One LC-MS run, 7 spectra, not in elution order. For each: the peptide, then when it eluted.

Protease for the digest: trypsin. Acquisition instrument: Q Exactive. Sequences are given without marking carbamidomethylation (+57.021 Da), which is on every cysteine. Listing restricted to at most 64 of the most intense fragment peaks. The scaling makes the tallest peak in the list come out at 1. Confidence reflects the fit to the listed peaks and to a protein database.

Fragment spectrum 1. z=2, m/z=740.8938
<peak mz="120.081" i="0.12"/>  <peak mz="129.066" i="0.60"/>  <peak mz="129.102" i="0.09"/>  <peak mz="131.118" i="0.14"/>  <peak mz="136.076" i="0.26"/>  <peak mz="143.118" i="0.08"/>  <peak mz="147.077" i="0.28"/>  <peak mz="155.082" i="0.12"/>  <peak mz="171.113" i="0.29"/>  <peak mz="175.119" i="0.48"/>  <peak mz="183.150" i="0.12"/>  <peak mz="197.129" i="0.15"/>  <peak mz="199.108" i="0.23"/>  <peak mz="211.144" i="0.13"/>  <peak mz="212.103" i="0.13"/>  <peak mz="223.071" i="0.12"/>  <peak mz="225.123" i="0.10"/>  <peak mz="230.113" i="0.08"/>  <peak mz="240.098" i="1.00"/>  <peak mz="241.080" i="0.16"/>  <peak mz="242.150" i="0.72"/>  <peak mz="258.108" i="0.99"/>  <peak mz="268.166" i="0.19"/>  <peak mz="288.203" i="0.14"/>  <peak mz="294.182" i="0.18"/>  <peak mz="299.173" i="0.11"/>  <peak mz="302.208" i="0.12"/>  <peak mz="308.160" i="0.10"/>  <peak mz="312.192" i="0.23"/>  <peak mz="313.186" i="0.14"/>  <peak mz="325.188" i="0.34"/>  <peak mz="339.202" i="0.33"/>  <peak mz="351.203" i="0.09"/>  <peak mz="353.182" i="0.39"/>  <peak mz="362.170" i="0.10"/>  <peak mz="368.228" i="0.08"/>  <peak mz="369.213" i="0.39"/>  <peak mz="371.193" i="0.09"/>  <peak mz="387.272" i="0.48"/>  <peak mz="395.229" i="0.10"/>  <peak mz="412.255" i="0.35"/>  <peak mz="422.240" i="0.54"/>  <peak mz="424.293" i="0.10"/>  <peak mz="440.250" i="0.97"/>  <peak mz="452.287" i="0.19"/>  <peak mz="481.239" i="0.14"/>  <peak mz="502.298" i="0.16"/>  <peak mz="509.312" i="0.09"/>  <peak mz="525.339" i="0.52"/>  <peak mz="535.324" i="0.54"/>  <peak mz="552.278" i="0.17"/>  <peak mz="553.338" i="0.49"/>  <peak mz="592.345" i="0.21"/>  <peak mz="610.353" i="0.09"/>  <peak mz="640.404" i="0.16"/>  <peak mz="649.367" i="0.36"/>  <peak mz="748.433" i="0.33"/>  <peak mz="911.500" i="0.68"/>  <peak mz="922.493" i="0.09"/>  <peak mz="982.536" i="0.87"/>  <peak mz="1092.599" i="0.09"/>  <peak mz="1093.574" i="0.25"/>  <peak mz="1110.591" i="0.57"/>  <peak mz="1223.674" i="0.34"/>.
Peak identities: 175.119 -> y_1 +R | 288.203 -> y_2 +I | 387.272 -> y_3 +V | 502.298 -> y_4 +D | 649.367 -> y_5 +F | 748.433 -> y_6 +V | 911.500 -> y_7 +Y | 982.536 -> y_8 +A | 1110.591 -> y_9 +Q | 1223.674 -> y_10 +I | 258.108 -> b_2 +EQ | 371.193 -> b_3 +I | 1093.574 -> y_9-NH3 | 240.098 -> b_2-H2O | 241.080 -> b_2-NH3 | 353.182 -> b_3-H2O | 481.239 -> b_4-H2O | 552.278 -> b_5-H2O | 230.113 -> a_2 | 242.150 -> internal-QI | 313.186 -> internal-IQA | 362.170 -> internal-VFD | 120.081 -> imm(F) | 136.076 -> imm(Y)
Interpretation: EQIQAYVFDVIR
Probability correct: 0.99
Next best: none
Elution time: 33.2 minutes

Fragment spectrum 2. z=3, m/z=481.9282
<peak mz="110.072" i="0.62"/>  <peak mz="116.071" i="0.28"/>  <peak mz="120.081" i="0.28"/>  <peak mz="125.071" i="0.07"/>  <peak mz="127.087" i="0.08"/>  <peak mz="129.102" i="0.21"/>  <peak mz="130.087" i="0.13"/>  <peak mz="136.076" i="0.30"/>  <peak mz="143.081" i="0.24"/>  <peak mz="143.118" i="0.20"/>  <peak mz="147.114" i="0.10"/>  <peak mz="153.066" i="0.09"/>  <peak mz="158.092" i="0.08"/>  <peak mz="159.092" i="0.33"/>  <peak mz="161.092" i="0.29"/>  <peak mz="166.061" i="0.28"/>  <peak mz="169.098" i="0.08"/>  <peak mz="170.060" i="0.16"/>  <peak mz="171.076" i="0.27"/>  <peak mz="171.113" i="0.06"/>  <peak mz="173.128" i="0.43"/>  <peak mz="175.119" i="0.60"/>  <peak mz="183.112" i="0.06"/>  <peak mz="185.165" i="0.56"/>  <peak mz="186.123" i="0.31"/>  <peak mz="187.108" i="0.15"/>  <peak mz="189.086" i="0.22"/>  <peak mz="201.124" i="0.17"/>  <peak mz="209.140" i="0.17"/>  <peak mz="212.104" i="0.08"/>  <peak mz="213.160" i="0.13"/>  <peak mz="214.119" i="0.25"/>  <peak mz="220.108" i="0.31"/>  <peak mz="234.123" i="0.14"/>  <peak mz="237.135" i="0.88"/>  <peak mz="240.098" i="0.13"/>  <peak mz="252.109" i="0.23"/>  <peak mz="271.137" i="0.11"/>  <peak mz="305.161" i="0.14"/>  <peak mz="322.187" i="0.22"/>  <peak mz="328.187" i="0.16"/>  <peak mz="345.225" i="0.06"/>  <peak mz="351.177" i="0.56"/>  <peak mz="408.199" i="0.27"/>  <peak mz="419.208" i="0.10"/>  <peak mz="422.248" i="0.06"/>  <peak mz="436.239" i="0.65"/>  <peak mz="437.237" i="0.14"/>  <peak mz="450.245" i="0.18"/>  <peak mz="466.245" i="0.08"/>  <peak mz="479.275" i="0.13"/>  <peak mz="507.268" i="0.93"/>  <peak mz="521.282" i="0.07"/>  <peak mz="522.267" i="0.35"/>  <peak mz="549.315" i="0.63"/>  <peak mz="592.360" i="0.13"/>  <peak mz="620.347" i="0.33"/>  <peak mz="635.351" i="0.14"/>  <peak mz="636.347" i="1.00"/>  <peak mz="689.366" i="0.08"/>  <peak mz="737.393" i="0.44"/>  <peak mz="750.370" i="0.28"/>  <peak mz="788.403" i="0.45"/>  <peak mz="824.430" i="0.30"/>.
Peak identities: 175.119 -> y_1 +R | 322.187 -> y_2 +F | 549.315 -> y_4 +LN | 636.347 -> y_5 +S | 737.393 -> y_6 +T | 824.430 -> y_7 +S | 237.135 -> b_2 +VH | 351.177 -> b_3 +N | 450.245 -> b_4 +V | 507.268 -> b_5 +G | 620.347 -> b_6 +I | 158.092 -> y_1-NH3 | 305.161 -> y_2-NH3 | 419.208 -> y_3-NH3 | 689.366 -> b_7-H2O | 209.140 -> a_2 | 422.248 -> a_4 | 479.275 -> a_5 | 592.360 -> a_6 | 143.118 -> internal-GI-CO | 161.092 -> internal-ST-CO | 171.076 -> internal-ST-H2O | 171.113 -> internal-GI | 173.128 -> internal-IS-CO | 183.112 -> internal-IS-H2O | 186.123 -> internal-NV-CO | 189.086 -> internal-ST | 201.124 -> internal-IS | 214.119 -> internal-NV | 252.109 -> internal-HN | 408.199 -> internal-HNVG | 110.072 -> imm(H) | 120.081 -> imm(F)
Interpretation: VHNVGISTSLNFR
Probability correct: 0.99
Next best: none
Elution time: 18.9 minutes

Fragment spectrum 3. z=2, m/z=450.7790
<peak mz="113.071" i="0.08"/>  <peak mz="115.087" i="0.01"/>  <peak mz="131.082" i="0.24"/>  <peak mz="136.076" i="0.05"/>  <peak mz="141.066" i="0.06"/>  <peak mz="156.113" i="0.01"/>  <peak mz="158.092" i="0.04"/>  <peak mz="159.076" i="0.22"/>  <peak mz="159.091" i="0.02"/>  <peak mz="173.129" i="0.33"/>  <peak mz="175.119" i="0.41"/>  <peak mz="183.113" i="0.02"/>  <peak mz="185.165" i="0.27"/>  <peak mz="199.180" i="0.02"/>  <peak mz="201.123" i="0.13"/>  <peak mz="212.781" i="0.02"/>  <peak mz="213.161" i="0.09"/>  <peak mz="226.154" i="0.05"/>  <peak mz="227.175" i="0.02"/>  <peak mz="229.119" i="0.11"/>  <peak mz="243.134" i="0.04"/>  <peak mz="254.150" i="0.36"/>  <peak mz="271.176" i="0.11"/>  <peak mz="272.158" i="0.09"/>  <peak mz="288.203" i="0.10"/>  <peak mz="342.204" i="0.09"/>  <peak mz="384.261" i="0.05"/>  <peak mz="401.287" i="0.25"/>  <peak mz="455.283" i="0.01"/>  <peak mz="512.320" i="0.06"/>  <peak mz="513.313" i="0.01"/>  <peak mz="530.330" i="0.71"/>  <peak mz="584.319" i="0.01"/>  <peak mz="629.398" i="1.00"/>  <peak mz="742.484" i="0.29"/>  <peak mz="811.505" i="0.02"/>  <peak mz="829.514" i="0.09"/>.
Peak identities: 175.119 -> y_1 +R | 288.203 -> y_2 +I | 401.287 -> y_3 +L | 530.330 -> y_4 +E | 629.398 -> y_5 +V | 742.484 -> y_6 +I | 829.514 -> y_7 +S | 159.076 -> b_2 +AS | 272.158 -> b_3 +I | 158.092 -> y_1-NH3 | 271.176 -> y_2-NH3 | 384.261 -> y_3-NH3 | 512.320 -> y_4-H2O | 811.505 -> y_7-H2O | 141.066 -> b_2-H2O | 254.150 -> b_3-H2O | 131.082 -> a_2 | 173.129 -> internal-SI-CO | 183.113 -> internal-SI-H2O | 185.165 -> internal-IV-CO | 199.180 -> internal-LI-CO | 201.123 -> internal-SI | 213.161 -> internal-IV | 227.175 -> internal-LI | 229.119 -> internal-VE | 243.134 -> internal-EL | 342.204 -> internal-IVE | 455.283 -> internal-IVEL
Interpretation: ASIVELIR
Probability correct: 0.99
Next best: none
Elution time: 24.4 minutes

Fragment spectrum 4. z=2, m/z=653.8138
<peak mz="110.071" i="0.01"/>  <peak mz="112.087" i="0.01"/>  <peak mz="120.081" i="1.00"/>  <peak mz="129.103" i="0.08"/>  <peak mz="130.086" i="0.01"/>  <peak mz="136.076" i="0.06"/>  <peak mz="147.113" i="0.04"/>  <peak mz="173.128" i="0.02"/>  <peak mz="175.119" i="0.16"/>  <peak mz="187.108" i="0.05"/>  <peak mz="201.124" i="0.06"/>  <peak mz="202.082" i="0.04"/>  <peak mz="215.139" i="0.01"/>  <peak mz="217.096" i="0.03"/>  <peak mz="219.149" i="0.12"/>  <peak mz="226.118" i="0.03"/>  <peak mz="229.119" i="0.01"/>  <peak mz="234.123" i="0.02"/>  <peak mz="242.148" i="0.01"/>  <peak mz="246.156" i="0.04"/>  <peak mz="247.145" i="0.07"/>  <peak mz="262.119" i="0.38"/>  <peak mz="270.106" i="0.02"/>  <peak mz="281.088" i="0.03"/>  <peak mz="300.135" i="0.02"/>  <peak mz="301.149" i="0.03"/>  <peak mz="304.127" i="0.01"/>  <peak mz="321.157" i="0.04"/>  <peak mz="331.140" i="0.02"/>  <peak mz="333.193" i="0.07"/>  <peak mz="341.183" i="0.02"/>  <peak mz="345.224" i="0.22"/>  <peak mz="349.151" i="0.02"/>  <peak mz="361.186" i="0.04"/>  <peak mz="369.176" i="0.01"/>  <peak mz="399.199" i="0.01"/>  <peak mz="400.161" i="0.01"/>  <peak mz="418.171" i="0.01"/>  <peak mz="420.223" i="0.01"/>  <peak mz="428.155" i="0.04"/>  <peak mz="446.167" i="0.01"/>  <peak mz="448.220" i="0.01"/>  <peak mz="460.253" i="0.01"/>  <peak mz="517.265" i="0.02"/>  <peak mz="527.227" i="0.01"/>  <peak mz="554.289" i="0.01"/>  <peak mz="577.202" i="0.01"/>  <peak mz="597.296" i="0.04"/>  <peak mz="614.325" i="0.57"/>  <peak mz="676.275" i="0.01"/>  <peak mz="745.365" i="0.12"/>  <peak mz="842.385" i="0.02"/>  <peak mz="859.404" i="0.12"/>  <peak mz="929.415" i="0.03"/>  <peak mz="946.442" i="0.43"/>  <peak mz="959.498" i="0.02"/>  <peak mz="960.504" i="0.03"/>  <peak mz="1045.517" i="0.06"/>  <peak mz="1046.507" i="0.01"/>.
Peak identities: 175.119 -> y_1 +R | 246.156 -> y_2 +A | 345.224 -> y_3 +V | 460.253 -> y_4 +D | 614.325 -> y_6 +PG | 745.365 -> y_7 +M | 859.404 -> y_8 +N | 946.442 -> y_9 +S | 1045.517 -> y_10 +V | 262.119 -> b_3 +GGF | 361.186 -> b_4 +V | 448.220 -> b_5 +S | 597.296 -> y_6-NH3 | 842.385 -> y_8-NH3 | 929.415 -> y_9-NH3 | 676.275 -> b_7-NH3 | 234.123 -> a_3 | 333.193 -> a_4 | 420.223 -> a_5 | 187.108 -> internal-VS | 202.082 -> internal-SN | 219.149 -> internal-FV-CO | 247.145 -> internal-FV | 270.106 -> internal-PGD | 301.149 -> internal-VSN | 369.176 -> internal-PGDV | 112.087 -> imm(R-NH3) | 120.081 -> imm(F)
Interpretation: GGFVSNMPGDVAR
Probability correct: 0.99
Next best: none
Elution time: 19.8 minutes

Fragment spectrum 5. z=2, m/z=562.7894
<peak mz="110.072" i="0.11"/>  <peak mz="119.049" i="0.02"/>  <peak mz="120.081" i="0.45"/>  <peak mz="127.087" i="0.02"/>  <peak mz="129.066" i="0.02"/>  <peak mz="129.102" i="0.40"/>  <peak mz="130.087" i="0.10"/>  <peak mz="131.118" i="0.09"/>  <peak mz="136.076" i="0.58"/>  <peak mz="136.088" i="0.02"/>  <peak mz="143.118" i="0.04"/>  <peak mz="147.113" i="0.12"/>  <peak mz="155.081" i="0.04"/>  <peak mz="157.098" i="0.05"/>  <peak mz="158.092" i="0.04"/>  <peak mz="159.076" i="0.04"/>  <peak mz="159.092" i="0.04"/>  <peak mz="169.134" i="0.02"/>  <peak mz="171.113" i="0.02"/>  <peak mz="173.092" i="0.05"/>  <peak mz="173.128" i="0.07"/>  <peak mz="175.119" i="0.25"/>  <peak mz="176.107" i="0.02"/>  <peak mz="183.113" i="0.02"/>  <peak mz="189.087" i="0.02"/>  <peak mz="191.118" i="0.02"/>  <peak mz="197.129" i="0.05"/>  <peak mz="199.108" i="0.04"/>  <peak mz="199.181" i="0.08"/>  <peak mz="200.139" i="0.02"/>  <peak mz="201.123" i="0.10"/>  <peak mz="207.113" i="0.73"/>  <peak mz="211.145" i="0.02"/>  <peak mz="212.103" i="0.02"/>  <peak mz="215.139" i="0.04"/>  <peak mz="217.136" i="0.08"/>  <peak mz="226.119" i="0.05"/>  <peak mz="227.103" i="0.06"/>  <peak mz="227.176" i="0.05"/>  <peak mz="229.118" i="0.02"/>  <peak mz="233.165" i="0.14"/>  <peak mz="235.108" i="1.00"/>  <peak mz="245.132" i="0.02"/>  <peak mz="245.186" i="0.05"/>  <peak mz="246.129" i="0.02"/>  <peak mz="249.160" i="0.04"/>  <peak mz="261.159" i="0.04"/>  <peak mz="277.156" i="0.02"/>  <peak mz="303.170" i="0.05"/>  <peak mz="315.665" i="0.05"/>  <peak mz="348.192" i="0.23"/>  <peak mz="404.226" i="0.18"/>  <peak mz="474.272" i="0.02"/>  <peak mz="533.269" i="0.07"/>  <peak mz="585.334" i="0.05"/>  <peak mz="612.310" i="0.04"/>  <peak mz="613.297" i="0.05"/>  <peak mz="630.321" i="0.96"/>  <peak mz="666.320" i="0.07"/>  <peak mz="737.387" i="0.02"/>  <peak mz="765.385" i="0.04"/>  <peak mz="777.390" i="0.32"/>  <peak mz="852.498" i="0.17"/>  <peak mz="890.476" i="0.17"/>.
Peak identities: 175.119 -> y_1 +R | 404.226 -> y_4 +GTA | 533.269 -> y_5 +E | 630.321 -> y_6 +P | 315.665 -> y_6 2+ | 777.390 -> y_7 +F | 890.476 -> y_8 +L | 235.108 -> b_2 +AY | 348.192 -> b_3 +L | 158.092 -> y_1-NH3 | 612.310 -> y_6-H2O | 613.297 -> y_6-NH3 | 207.113 -> a_2 | 155.081 -> internal-TA-H2O | 159.076 -> internal-GT | 173.092 -> internal-TA | 199.108 -> internal-PE-CO | 227.103 -> internal-PE | 233.165 -> internal-LF-CO | 249.160 -> internal-YL-CO | 261.159 -> internal-LF | 277.156 -> internal-YL | 120.081 -> imm(F) | 136.076 -> imm(Y)
Interpretation: AYLFPEGTAR
Probability correct: 0.99
Next best: none
Elution time: 20.5 minutes

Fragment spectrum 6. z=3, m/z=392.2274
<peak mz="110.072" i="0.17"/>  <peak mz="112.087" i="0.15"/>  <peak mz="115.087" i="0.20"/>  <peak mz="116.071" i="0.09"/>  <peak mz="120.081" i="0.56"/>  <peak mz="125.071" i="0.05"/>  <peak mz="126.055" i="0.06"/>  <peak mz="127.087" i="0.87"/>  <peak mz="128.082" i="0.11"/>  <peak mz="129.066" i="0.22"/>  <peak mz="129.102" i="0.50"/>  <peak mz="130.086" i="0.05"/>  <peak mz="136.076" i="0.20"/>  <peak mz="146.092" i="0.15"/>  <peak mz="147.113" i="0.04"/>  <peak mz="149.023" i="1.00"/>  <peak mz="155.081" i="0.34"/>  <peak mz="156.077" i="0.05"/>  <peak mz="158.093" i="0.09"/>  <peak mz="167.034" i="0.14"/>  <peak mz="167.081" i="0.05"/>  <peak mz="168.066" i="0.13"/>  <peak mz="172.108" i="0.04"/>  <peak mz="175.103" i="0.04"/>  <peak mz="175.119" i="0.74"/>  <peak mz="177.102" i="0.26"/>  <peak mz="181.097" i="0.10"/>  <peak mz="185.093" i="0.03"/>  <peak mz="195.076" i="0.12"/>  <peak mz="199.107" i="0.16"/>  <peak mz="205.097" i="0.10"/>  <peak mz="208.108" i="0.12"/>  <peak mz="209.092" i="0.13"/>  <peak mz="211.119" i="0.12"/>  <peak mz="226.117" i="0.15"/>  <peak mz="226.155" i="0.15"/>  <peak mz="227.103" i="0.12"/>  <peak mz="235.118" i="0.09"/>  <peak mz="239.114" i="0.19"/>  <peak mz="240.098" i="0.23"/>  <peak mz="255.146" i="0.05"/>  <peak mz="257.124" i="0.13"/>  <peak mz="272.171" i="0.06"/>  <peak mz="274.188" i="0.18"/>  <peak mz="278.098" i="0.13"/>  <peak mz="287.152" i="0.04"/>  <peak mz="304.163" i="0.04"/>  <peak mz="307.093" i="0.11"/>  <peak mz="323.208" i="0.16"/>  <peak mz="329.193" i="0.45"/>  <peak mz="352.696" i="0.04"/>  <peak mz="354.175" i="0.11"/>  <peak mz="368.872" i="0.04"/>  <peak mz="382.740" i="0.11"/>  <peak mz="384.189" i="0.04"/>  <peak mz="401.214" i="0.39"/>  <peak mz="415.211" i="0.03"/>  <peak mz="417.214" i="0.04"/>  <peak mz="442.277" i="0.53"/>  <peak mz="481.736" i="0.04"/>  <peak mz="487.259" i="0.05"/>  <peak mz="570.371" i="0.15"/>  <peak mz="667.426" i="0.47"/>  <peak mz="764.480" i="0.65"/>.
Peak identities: 175.119 -> y_1 +R | 272.171 -> y_2 +P | 329.193 -> y_3 +G | 442.277 -> y_4 +L | 570.371 -> y_5 +K | 667.426 -> y_6 +P | 764.480 -> y_7 +P | 382.740 -> y_7 2+ | 155.081 -> b_2 +GP | 158.093 -> y_1-NH3 | 127.087 -> a_2 | 255.146 -> a_3 | 323.208 -> internal-PPK | 354.175 -> internal-PQQ | 112.087 -> imm(R-NH3)
Interpretation: GPQQPPKLGPR
Probability correct: 0.99
Next best: none
Elution time: 8.2 minutes

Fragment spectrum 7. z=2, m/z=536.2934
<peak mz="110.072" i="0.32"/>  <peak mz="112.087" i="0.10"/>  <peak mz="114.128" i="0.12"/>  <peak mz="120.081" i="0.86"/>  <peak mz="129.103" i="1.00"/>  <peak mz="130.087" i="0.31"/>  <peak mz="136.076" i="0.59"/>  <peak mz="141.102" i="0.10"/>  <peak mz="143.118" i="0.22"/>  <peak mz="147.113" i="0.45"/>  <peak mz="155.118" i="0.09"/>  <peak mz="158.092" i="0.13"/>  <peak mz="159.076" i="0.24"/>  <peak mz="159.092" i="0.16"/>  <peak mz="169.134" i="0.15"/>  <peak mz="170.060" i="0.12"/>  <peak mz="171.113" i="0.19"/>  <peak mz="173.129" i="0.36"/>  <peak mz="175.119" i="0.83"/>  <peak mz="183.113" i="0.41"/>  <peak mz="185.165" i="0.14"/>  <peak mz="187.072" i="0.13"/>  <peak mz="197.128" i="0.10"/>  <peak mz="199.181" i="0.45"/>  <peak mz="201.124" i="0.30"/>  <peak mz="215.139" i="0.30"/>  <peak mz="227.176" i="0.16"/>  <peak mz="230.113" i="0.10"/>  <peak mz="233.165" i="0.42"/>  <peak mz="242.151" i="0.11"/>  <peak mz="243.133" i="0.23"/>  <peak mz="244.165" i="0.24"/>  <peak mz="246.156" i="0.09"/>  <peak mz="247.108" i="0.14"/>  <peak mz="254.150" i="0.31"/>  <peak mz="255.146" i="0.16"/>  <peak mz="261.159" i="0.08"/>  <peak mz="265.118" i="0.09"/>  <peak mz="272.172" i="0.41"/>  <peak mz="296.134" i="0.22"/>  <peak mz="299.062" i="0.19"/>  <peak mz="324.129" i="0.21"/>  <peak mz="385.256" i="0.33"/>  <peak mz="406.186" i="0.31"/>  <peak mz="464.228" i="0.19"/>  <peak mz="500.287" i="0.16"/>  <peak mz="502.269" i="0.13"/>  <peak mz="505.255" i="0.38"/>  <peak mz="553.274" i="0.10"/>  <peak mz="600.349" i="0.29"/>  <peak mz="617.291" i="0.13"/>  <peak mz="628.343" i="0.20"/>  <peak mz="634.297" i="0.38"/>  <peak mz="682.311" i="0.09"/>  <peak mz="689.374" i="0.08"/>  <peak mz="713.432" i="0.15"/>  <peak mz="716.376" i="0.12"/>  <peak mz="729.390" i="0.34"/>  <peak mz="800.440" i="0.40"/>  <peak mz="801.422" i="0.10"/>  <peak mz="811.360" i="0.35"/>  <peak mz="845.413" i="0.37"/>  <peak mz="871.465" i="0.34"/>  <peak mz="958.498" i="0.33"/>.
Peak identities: 175.119 -> y_1 +R | 272.172 -> y_2 +P | 385.256 -> y_3 +L | 500.287 -> y_4 +D | 628.343 -> y_5 +Q | 729.390 -> y_6 +T | 871.465 -> y_8 +AA | 958.498 -> y_9 +S | 201.124 -> b_2 +LS | 158.092 -> y_1-NH3 | 255.146 -> y_2-NH3 | 183.113 -> b_2-H2O | 254.150 -> b_3-H2O | 173.129 -> a_2 | 244.165 -> a_3 | 230.113 -> internal-SAA | 112.087 -> imm(R-NH3)
Interpretation: LSAATQDLPR
Probability correct: 0.99
Next best: none
Elution time: 14.0 minutes